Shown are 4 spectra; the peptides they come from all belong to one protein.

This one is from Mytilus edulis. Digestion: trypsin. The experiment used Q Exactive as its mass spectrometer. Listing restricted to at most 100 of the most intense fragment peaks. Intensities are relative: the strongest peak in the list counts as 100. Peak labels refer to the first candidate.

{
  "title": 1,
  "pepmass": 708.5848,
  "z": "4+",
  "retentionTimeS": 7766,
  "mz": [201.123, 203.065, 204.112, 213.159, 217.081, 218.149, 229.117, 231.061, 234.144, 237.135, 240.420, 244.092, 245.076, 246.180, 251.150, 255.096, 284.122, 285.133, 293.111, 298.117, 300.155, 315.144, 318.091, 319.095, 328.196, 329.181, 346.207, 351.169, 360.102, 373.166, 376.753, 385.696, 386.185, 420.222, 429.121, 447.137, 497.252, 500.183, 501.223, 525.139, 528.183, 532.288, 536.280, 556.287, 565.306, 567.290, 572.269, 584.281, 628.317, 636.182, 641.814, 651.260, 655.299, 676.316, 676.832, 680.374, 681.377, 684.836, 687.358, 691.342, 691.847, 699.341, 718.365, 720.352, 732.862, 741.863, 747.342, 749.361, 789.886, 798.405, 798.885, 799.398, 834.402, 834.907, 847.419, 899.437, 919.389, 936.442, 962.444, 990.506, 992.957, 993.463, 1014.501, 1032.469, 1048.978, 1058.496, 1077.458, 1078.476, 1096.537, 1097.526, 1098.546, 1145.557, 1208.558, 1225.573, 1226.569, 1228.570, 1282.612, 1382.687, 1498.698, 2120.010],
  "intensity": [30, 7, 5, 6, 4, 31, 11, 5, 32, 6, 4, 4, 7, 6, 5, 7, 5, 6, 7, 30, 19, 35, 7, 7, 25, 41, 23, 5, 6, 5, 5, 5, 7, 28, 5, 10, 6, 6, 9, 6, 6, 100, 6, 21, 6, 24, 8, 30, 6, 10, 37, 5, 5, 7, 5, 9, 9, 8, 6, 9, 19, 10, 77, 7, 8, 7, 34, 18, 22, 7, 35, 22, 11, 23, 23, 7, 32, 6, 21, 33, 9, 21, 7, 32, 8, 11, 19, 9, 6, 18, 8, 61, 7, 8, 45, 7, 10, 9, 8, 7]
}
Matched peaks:
- 532.288: y4
- 718.365: y5
- 1145.557: b10
- 329.181: y3-NH3
- 641.814: b11++
- 315.144: internal WQ
- 798.885: b14++
- 747.342: b6
- 919.389: b8
- 1032.469: b9
- 218.149: y2
- 584.281: b5
- 201.123: y2-NH3
- 328.196: y3-H2O
- 847.419: y6
- 346.207: y3
- 789.886: b14-H2O++
- 993.463: b18++ isotope
- 556.287: a5
- 962.444: y7
- 1077.458: y8
- 300.155: b3
- 834.402: b15++
- 229.117: internal DI
- 1282.612: b11
- 447.137: internal SDDE
- 992.957: b18++
- 501.223: internal WWQ
- 691.342: b12++
- 1048.978: b19-NH3++
- 732.862: b13-H2O++
- 203.065: internal SD
- 741.863: b13++
- 318.091: internal SDD
- 245.076: internal DE
- 285.133: internal FH
- 360.102: internal DDE
- 237.135: internal HV
- 351.169: y5-NH3++
- 373.166: internal WW
- 231.061: internal DD
- 251.150: internal LH
- 217.081: internal DE-CO
Candidates, best first:
1. GLEFHYGDILHVTNASDDEWWQAK - high

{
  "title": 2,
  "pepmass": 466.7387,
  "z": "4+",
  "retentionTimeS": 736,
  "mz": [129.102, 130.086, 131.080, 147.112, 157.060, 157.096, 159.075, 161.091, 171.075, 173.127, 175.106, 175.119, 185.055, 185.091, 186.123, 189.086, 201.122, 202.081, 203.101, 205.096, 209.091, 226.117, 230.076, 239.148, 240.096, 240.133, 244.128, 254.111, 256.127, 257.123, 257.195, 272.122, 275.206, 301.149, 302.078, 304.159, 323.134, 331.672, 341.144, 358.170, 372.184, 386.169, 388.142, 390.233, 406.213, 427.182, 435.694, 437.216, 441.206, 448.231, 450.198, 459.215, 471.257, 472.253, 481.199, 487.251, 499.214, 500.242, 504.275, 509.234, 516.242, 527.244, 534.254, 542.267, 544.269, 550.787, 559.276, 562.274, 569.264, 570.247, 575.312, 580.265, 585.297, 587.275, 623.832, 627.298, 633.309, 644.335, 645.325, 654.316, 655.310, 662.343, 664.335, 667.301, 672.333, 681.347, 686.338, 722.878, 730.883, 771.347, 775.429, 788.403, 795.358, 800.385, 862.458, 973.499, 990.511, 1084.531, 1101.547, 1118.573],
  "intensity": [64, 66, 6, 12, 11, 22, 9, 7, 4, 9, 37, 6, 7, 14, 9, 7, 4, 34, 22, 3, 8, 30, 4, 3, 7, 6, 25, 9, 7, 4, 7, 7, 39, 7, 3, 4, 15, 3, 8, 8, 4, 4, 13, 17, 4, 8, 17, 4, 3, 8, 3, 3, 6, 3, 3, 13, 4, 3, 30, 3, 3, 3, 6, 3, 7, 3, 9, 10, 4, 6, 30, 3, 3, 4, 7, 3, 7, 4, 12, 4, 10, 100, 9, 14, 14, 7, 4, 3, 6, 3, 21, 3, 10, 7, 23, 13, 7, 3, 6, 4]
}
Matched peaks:
- 662.343: y6
- 130.086: y1-NH3
- 129.102: y1-H2O
- 275.206: y2
- 175.106: a2
- 202.081: internal SN
- 575.312: y5
- 504.275: y4
- 244.128: y4-NH3++
- 862.458: y8
- 203.101: b2
- 775.429: y7
- 390.233: y3
- 185.091: b2-H2O
- 487.251: y4-NH3
- 973.499: y9-NH3
- 388.142: internal SAND
- 147.112: y1
- 159.075: internal SA
- 173.127: internal SL-CO
- 358.170: internal NDK
- 623.832: y11++
- 990.511: y9
- 257.195: y2-H2O
- 681.347: y12++
- 161.091: internal TS-CO
- 301.149: internal SNV
- 189.086: internal TS
- 272.122: b3-H2O
- 1101.547: y10-NH3
- 131.080: internal SA-CO
- 730.883: y13++
- 471.257: internal VDKQ
- 372.184: internal DKQ
- 171.075: internal TS-H2O
- 644.335: y6-H2O
- 1118.573: y10
- 257.123: internal QQ
- 230.076: internal ND
- 201.122: internal SL
- 386.169: b4-H2O
- 331.672: y6++
- 500.242: internal DKQQ
- 550.787: y10-H2O++
Candidates, best first:
1. TTSNVDKQQSLSANDKK - high

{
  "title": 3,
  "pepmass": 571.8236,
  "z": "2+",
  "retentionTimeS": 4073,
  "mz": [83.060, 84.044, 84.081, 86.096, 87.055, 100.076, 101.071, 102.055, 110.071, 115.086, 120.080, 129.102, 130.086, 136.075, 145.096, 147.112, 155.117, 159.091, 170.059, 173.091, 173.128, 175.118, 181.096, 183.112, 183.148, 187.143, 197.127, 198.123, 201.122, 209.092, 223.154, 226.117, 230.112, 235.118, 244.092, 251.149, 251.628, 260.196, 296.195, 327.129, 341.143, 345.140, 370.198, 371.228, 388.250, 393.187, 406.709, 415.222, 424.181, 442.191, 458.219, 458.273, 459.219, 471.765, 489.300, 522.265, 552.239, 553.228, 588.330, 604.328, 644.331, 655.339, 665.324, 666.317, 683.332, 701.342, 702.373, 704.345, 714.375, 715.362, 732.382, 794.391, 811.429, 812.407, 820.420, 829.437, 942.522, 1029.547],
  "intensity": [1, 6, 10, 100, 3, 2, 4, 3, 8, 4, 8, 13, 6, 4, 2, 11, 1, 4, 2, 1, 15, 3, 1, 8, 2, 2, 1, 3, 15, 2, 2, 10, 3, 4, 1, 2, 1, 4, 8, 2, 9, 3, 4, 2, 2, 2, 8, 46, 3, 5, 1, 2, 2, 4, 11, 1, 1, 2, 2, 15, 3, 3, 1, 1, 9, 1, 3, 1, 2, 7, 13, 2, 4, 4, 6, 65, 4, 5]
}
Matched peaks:
- 86.096: immonium L/I
- 829.437: y7
- 415.222: y7++
- 604.328: y5
- 173.128: a2
- 201.122: b2
- 732.382: y6
- 129.102: y1-H2O
- 489.300: y4
- 147.112: y1
- 84.081: immonium K-NH3
- 226.117: internal PQ
- 341.143: internal PQD
- 683.332: internal PQDTQL
- 406.709: y7-NH3++
- 296.195: b3-H2O
- 183.112: b2-H2O
- 715.362: y6-NH3
- 84.044: immonium Q-NH3
- 130.086: y1-NH3
- 442.191: internal PQDT
- 1029.547: y9
- 811.429: y7-H2O
- 101.071: immonium Q
- 260.196: y2
- 471.765: y8++
- 942.522: y8
- 812.407: y7-NH3
- 230.112: internal TQ
- 345.140: internal QDT
- 198.123: internal PQ-CO
- 371.228: y3-NH3
- 714.375: y6-H2O
- 327.129: internal QDT-H2O
- 388.250: y3
- 244.092: internal QD
- 458.219: internal DTQL
Candidates, best first:
1. LSLPQDTQLK - high

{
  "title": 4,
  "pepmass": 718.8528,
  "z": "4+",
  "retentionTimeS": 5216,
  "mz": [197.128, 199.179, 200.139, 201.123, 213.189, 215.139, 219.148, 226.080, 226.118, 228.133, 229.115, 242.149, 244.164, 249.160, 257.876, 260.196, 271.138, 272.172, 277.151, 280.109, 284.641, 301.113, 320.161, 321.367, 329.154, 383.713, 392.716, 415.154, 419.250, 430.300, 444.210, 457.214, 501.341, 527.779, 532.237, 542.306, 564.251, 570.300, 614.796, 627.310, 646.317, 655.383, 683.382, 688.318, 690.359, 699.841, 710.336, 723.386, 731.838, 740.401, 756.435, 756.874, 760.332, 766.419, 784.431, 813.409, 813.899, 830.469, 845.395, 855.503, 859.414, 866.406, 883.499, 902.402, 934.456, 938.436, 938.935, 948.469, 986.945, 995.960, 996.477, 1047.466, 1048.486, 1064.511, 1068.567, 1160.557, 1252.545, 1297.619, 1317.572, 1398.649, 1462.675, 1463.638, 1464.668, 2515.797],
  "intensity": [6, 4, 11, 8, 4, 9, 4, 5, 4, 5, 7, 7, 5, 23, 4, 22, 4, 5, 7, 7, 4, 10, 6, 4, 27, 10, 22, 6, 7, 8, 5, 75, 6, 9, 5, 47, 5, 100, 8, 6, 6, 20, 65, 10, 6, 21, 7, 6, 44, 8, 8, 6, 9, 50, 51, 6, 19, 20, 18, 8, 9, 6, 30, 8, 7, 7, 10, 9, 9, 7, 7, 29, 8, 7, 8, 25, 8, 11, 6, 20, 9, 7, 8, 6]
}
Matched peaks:
- 570.300: b5
- 457.214: b4
- 683.382: b6
- 784.431: b7
- 766.419: b7-H2O
- 542.306: a5
- 731.838: y13++
- 883.499: b8
- 329.154: b3
- 392.716: b7++
- 260.196: y2
- 699.841: y13-CH4SO++
- 655.383: a6
- 830.469: y8
- 813.899: b15-H2O++
- 845.395: y15++
- 200.139: internal NI-CO
- 688.318: y12++
- 938.935: y17++ isotope
- 301.113: internal GDQ
- 383.713: b7-H2O++
- 986.945: y18-NH3++
- 215.139: internal LT
- 527.779: b10++
- 1462.675: y13
- 1068.567: y10
- 756.435: a7
- 614.796: y11++
- 855.503: a8
- 430.300: y4
- 201.123: internal TV
- 938.436: y17++
- 229.115: b4++
- 242.149: internal QI
- 197.128: internal LT-H2O
- 501.341: y5
- 415.154: internal NGEN
- 444.210: internal ENIS
- 228.133: internal NI
- 271.138: internal VNG
Candidates, best first:
1. RGDQILTVNGENISM[Oxidation]C[Carbamidomethyl]THEEAAGILK - high

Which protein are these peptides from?
DLG1 (MEDL_20733, A0A8S3RHZ5).

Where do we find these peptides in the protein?
LSLPQDTQLK (22-31), RGDQILTVNGENISMCTHEEAAGILK (471-496), GLEFHYGDILHVTNASDDEWWQAK (563-586), TTSNVDKQQSLSANDKK (623-639).

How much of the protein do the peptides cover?
77 out of 886 residues (9%).